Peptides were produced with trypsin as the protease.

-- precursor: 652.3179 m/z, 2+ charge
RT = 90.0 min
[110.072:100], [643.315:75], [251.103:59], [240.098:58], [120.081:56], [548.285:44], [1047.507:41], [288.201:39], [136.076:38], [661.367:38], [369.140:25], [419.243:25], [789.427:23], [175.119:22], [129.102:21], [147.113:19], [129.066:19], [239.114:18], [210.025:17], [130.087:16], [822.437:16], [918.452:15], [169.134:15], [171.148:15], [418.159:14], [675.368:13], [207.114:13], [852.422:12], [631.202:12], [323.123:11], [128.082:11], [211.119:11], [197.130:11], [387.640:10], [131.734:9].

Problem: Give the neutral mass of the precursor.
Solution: 1302.621 Da, i.e. (m/z − 1.00728) × 2.

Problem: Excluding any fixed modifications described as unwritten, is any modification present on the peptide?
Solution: No, there is none to report.

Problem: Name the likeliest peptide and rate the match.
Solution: QQEEQLEMLR - secure, 99%

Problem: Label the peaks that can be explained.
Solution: 175.119 = y1, 239.114 = b2-H2O, 240.098 = b2-NH3, 288.201 = y2, 369.140 = b3-NH3, 419.243 = y3, 548.285 = y4, 643.315 = p-H2O++, 661.367 = y5, 789.427 = y6, 1047.507 = y8

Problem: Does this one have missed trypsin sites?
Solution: It has none.